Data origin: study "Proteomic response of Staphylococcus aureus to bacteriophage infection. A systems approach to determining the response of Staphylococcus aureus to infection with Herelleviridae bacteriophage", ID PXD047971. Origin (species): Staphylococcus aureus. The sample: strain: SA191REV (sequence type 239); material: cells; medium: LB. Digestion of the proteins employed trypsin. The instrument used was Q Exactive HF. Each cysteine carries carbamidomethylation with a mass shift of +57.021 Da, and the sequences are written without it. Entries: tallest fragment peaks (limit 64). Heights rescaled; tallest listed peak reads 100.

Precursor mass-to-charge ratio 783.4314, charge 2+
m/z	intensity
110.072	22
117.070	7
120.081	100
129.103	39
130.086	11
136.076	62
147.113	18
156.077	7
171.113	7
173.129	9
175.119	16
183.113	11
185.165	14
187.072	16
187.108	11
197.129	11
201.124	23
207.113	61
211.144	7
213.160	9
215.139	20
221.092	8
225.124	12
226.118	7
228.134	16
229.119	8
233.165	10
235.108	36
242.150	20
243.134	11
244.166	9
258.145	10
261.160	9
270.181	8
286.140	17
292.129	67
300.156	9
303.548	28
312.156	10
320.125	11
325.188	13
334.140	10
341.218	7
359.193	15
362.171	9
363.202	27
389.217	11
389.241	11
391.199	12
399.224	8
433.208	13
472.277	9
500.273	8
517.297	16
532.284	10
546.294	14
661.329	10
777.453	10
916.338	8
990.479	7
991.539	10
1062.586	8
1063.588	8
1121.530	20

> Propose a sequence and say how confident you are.
AYGVIADVFIQIEK
Posterior probability: 99%

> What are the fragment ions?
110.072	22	n/a
117.070	7	n/a
120.081	100	imm. F
129.103	39	y1-H2O
130.086	11	y1-NH3
136.076	62	imm. Y
147.113	18	y1
156.077	7	n/a
171.113	7	n/a
173.129	9	n/a
175.119	16	n/a
183.113	11	n/a
185.165	14	internal VI-CO
187.072	16	internal AD
187.108	11	n/a
197.129	11	n/a
201.124	23	n/a
207.113	61	a2
211.144	7	n/a
213.160	9	internal VI
215.139	20	internal IE-CO
221.092	8	internal YG
225.124	12	internal IE-H2O
226.118	7	n/a
228.134	16	n/a
229.119	8	n/a
233.165	10	internal FI-CO
235.108	36	b2
242.150	20	internal IQ
243.134	11	internal IE
244.166	9	n/a
258.145	10	y2-H2O
261.160	9	internal FI
270.181	8	internal GVI
286.140	17	internal ADV
292.129	67	b3
300.156	9	internal IAD
303.548	28	n/a
312.156	10	n/a
320.125	11	n/a
325.188	13	n/a
334.140	10	n/a
341.218	7	internal GVIA
359.193	15	n/a
362.171	9	internal DVF
363.202	27	a4
389.217	11	internal FIQ
389.241	11	y3
391.199	12	b4
399.224	8	internal VIAD
433.208	13	internal ADVF
472.277	9	n/a
500.273	8	y4-NH3
517.297	16	y4
532.284	10	n/a
546.294	14	n/a
661.329	10	n/a
777.453	10	y6
916.338	8	n/a
990.479	7	n/a
991.539	10	y8
1062.586	8	y9
1063.588	8	y9 M+1
1121.530	20	n/a

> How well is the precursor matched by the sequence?
Compared with the calculated m/z (783.4323), the error amounts to -1.2 ppm.